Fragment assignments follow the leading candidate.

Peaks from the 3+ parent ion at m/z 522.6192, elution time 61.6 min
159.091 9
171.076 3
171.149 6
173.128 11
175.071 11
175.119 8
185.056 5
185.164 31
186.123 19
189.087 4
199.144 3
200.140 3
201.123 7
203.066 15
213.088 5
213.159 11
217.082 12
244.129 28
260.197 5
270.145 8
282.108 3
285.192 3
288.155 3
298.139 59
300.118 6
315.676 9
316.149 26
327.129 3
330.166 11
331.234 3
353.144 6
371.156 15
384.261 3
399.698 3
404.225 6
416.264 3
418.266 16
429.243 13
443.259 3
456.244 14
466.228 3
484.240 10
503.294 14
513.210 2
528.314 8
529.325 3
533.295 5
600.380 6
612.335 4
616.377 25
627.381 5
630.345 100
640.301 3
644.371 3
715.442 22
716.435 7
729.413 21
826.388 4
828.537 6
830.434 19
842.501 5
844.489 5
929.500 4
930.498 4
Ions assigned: 159.09 is W immonium, 200.14 is b2, 244.13 is y2, 429.24 is y4, 456.24 is y12+++, 528.31 is y5, 627.38 is y6, 640.30 is b6, 826.39 is b7
Top candidate: AKNPNDWIVVGKPQ (prob. 85%)
Calculated monoisotopic mass: 1564.8362 Da | Precursor mass error: -0.3 ppm | Matched intensity: 12% | Backbone bonds with an ion: 7 of 13 | Source protein: Glutamate and aspartate transporter subunit periplasmic-binding component of ABC superfamily (gltI, Q1LRE1) | Protein positions: 213-226 | Residues whose order the peaks leave open: A1-K2, N3-D6, G11-K12, P13-Q14

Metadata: The sample material stems from Cupriavidus metallidurans CH34. Experimental condition: medium: Tris-buffered mineral salt medium with sodium gluconate. Proteolytic enzyme: trypsin. MS2 spectra: HCD, acquired on Orbitrap Exploris 480.